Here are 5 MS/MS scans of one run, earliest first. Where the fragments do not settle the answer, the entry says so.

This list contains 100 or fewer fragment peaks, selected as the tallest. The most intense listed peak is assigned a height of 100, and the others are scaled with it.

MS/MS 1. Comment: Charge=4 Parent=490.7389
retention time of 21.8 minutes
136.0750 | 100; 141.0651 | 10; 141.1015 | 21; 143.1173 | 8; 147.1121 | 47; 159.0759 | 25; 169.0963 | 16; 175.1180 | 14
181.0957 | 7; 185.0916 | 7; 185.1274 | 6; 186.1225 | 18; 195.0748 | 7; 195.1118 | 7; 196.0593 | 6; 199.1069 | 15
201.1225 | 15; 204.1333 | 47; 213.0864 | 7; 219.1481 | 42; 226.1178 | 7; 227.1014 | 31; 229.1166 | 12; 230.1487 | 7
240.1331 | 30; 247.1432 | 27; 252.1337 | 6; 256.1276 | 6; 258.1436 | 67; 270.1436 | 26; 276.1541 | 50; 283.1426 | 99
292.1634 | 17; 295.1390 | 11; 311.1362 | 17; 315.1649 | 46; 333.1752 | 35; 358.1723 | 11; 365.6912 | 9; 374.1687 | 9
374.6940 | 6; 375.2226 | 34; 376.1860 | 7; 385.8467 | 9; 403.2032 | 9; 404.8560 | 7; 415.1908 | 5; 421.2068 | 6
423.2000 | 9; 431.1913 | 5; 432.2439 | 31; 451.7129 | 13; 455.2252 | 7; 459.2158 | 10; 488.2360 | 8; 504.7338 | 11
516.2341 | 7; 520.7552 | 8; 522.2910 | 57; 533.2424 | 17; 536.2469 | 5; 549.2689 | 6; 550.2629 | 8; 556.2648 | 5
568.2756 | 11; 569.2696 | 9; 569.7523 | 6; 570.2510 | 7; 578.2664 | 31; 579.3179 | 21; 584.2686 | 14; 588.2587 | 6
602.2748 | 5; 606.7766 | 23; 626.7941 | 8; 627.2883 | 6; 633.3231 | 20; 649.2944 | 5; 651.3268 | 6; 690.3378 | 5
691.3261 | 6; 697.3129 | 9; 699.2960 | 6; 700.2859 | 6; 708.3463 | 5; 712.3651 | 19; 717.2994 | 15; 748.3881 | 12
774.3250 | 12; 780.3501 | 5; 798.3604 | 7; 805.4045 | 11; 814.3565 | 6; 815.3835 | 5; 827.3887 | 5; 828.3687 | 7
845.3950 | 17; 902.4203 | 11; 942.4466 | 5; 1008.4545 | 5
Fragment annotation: 147.1121 is y1, 276.1541 is y2, 375.2226 is y3, 522.2910 is y4, 708.3463 is y5, 805.4045 is y6, 403.2032 is y6 2+, 311.1362 is b2, 568.2756 is b4, 697.3129 is b5, 798.3604 is b6, 520.7552 is b8 2+, 578.2664 is b9 2+, 385.8467 is b9 3+, 626.7941 is b10 2+, 258.1436 is y2-H2O, 690.3378 is y5-H2O, 691.3261 is y5-NH3, 902.4203 is y7-H2O, 451.7129 is y7-H2O 2+, 550.2629 is b4-H2O, 780.3501 is b6-H2O, 455.2252 is b7-NH3 2+, 569.2696 is b9-H2O 2+, 569.7523 is b9-NH3 2+, 283.1426 is a2, 185.0916 is internal-DP-CO, 201.1225 is internal-VE-CO, 213.0864 is internal-DP, 219.1481 is internal-FV-CO, 229.1166 is internal-VE, 230.1487 is internal-TK, 247.1432 is internal-FV, 292.1634 is internal-YK, 358.1723 is internal-KND, 376.1860 is internal-FVE, 421.2068 is internal-YKE, 431.1913 is internal-PE[Carbamidomethyl]F, 459.2158 is internal-TKND, 488.2360 is internal-KEET, 136.0750 is imm(Y), 570.2510 is b9-NH3 2+ 13C
ID: FYKEETKNDPE[Carbamidomethyl]FVEK
Est. probability: 0.55
Lower-ranked matches: FYKEETKND[Carbamidomethyl]PEFVEK, probability 0.10; FYKEETKNDPEFVE[Carbamidomethyl]K, probability 0.05
The doubt is over which residue is modified.

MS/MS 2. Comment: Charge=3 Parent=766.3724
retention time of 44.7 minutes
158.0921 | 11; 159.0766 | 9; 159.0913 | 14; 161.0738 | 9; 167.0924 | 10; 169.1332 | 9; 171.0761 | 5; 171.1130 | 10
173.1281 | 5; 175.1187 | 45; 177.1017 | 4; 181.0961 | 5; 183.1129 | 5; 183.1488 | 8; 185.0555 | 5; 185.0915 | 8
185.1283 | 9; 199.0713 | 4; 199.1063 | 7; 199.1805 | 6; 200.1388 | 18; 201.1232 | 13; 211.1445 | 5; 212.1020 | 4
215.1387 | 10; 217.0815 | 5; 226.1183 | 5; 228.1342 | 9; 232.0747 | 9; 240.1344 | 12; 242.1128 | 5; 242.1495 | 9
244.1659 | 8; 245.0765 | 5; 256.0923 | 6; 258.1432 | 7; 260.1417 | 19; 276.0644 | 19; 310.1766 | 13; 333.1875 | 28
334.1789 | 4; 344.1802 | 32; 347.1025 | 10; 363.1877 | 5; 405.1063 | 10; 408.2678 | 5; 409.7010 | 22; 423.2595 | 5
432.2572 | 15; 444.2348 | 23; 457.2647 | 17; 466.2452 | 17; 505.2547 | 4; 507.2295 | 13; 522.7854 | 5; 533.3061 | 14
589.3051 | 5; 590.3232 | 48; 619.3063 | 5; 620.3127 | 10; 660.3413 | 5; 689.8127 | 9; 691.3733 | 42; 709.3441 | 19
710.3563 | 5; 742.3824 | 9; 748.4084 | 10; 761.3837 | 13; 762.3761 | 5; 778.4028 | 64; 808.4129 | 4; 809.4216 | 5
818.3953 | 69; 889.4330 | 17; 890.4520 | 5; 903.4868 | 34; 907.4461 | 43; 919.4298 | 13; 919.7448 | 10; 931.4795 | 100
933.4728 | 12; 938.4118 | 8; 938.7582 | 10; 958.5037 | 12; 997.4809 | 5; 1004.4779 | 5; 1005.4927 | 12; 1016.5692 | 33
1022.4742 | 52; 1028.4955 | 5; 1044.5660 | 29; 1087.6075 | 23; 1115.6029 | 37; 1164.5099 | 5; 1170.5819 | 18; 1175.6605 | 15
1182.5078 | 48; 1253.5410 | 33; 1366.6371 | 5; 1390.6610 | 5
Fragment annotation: 175.1187 is y1, 333.1875 is y3, 432.2572 is y4, 533.3061 is y5, 590.3232 is y6, 691.3733 is y7, 778.4028 is y8, 907.4461 is y9, 1022.4742 is y10, 1182.5078 is y11, 1253.5410 is y12, 1366.6371 is y13, 1005.4927 is y19 2+, 444.2348 is b3, 761.3837 is b6, 818.3953 is b7, 409.7010 is b7 2+, 931.4795 is b8, 466.2452 is b8 2+, 1044.5660 is b9, 522.7854 is b9 2+, 1115.6029 is b10, 1390.6610 is b12, 158.0921 is y1-NH3, 889.4330 is y9-H2O, 1164.5099 is y11-H2O, 161.0738 is a1, 260.1417 is a2, 903.4868 is a8, 1016.5692 is a9, 1087.6075 is a10, 159.0766 is internal-TG, 171.1130 is internal-GL, 173.1281 is internal-TV-CO, 183.1129 is internal-TV-H2O, 185.1283 is internal-LA, 199.0713 is internal-ES-H2O, 201.1232 is internal-TV, 217.0815 is internal-ES, 232.0747 is internal-AC[Carbamidomethyl], 240.1344 is internal-GTV-H2O, 245.0765 is internal-DE, 258.1432 is internal-GTV, 276.0644 is internal-C[Carbamidomethyl]D, 334.1789 is internal-YGL, 347.1025 is internal-AC[Carbamidomethyl]D, 405.1063 is internal-C[Carbamidomethyl]DE
ID: [Carbamidomethyl]-MVRPGYGLLAC[Carbamidomethyl]DESTGTVGTR
Est. probability: 0.60
Lower-ranked matches: M[Carbamidomethyl]VRPGYGLLAC[Carbamidomethyl]DESTGTVGTR, probability 0.10
The doubt is over which residue is modified.

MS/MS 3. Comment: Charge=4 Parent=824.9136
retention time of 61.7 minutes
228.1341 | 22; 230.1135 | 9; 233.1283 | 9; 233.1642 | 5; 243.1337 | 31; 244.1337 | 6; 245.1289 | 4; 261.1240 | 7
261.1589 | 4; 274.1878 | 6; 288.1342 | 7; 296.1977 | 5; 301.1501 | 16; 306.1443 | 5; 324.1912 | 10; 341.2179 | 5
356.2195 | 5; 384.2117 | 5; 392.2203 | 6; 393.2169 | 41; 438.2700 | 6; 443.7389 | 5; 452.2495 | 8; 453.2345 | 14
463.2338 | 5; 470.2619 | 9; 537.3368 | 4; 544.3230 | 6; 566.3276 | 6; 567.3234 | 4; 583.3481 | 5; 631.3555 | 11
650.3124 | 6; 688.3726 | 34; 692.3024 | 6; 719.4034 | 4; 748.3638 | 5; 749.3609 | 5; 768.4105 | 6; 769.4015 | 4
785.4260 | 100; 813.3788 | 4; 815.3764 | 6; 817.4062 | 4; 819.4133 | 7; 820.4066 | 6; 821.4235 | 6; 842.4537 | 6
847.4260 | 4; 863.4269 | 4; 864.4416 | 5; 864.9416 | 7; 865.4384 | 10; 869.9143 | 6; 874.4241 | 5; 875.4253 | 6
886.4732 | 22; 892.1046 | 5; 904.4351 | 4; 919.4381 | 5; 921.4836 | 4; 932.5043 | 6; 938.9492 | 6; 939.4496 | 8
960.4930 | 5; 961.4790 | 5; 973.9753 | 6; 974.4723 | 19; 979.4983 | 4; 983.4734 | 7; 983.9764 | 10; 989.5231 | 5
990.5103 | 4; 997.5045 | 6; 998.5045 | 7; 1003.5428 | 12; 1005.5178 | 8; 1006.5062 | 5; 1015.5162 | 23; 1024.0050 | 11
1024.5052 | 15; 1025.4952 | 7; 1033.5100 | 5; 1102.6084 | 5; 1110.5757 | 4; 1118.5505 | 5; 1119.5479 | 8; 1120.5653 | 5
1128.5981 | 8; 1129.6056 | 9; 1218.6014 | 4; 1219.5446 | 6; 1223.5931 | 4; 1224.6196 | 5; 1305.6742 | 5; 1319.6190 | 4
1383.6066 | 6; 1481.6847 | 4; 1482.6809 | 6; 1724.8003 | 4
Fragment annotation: 274.1878 is y2, 544.3230 is y5, 631.3555 is y6, 688.3726 is y7, 785.4260 is y8, 393.2169 is y8 2+, 886.4732 is y9, 443.7389 is y9 2+, 1015.5162 is y10, 1128.5981 is y11, 817.4062 is y22 3+, 228.1341 is b2, 341.2179 is b3, 470.2619 is b4, 583.3481 is b5, 1033.5100 is b8, 384.2117 is y8-H2O 2+, 997.5045 is y10-H2O, 1110.5757 is y11-H2O, 324.1912 is b3-NH3, 452.2495 is b4-H2O, 453.2345 is b4-NH3, 1005.5178 is a8, 820.4066 is parent-H2O 4+, 243.1337 is internal-IE, 245.1289 is internal-PF, 356.2195 is internal-IEL, 463.2338 is internal-PFFA, 998.5045 is y10-H2O 13C, 1129.6056 is y11 13C
ID: QVIELYTE[Carbamidomethyl]DGMDRPFFAVIETPGSGNVVR
Est. probability: 0.25
Lower-ranked matches: QVIELYTED[Carbamidomethyl]GMDRPFFAVIETPGSGNVVR, probability 0.20; QVIELYTEDGMD[Carbamidomethyl]RPFFAVIETPGSGNVVR, probability 0.20; QVIELYTEDGM[Carbamidomethyl]DRPFFAVIETPGSGNVVR, probability 0.05
The doubt is over which residue is modified.

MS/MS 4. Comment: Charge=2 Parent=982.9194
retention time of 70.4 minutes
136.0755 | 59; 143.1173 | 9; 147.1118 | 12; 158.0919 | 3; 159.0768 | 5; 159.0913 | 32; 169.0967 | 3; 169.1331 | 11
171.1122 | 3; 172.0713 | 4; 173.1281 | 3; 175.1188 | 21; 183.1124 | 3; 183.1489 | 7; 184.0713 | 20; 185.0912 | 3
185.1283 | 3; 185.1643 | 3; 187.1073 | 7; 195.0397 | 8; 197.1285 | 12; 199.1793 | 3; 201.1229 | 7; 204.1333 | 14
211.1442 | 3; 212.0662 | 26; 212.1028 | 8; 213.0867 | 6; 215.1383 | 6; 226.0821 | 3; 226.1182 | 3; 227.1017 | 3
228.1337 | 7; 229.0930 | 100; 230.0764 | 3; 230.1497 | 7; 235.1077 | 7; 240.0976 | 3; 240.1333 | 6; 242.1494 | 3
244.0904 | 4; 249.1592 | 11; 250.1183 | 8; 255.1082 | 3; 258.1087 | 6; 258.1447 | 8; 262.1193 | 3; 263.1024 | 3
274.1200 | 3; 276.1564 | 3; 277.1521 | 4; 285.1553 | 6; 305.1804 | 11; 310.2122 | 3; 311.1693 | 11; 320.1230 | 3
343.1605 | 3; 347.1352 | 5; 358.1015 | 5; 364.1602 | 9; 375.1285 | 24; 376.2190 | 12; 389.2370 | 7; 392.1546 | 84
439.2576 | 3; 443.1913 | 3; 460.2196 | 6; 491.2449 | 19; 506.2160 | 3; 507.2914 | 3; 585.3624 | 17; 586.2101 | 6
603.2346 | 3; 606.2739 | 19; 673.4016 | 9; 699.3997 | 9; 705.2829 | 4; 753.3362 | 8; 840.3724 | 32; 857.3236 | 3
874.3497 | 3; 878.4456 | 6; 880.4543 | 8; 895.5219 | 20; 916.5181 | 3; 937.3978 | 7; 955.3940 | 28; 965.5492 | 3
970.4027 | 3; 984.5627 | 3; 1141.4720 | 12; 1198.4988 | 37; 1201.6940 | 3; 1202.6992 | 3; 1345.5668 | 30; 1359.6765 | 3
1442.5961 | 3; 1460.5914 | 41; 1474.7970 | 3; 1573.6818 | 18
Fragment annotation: -
ID: no confident match

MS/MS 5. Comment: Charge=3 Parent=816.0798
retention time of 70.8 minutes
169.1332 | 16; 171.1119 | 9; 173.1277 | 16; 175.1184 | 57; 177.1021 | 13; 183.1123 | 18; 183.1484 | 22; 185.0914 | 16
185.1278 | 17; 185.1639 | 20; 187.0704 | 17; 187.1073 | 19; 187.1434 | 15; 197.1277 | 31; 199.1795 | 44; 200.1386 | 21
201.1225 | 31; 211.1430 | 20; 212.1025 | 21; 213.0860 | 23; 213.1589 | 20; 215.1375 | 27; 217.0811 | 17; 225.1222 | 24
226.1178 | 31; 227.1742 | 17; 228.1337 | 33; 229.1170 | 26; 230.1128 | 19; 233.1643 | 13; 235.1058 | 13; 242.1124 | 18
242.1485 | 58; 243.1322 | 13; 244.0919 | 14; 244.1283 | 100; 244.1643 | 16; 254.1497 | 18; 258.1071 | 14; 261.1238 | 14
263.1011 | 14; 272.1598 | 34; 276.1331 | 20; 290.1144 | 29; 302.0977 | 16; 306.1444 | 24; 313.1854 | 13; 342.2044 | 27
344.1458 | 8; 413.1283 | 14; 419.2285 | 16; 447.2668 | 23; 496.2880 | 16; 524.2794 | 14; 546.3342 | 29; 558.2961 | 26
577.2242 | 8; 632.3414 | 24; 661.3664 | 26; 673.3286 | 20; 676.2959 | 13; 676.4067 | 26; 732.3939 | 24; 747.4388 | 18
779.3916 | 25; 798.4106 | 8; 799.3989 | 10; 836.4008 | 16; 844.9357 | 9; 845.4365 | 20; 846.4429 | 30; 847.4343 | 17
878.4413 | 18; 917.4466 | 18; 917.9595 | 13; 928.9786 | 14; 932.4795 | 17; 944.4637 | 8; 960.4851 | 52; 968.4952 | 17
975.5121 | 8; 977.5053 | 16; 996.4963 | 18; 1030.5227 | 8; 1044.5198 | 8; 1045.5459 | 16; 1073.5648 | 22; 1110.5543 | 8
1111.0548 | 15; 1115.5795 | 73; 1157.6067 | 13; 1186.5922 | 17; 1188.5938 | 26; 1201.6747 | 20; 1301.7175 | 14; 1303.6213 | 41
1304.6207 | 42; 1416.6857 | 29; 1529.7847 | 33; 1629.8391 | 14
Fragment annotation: 175.1184 is y1, 447.2668 is y3, 546.3342 is y4, 661.3664 is y5, 732.3939 is y6, 846.4429 is y7, 960.4851 is y8, 1073.5648 is y9, 1188.5938 is y10, 1303.6213 is y11, 1416.6857 is y12, 1529.7847 is y13, 242.1485 is b2, 313.1854 is b3, 917.4466 is b8, 1030.5227 is b9, 225.1222 is b2-NH3, 302.0977 is internal-ADD, 342.2044 is internal-LLD, 344.1458 is internal-LDD, 1304.6207 is y11 13C
ID: IQADDFQVLLDDINNADVSK[Carbamidomethyl]R
Est. probability: 0.70

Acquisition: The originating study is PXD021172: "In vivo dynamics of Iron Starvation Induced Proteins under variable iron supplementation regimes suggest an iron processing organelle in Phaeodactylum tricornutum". The material is from Phaeodactylum tricornutum. Cells grown in Mf medium, then 3 days iron-deficient ± 1 µM Ga(III)-DFCH; sonication with digitonin, acetone precipitation, trypsin digestion, ZipTip desalting; nanoLC C18 50 cm, 2 h gradient, Q Exactive Plus, HCD Top20 DDA. Conditions of this sample: material: cells. The proteins had been digested by trypsin. Measured on Q Exactive Plus.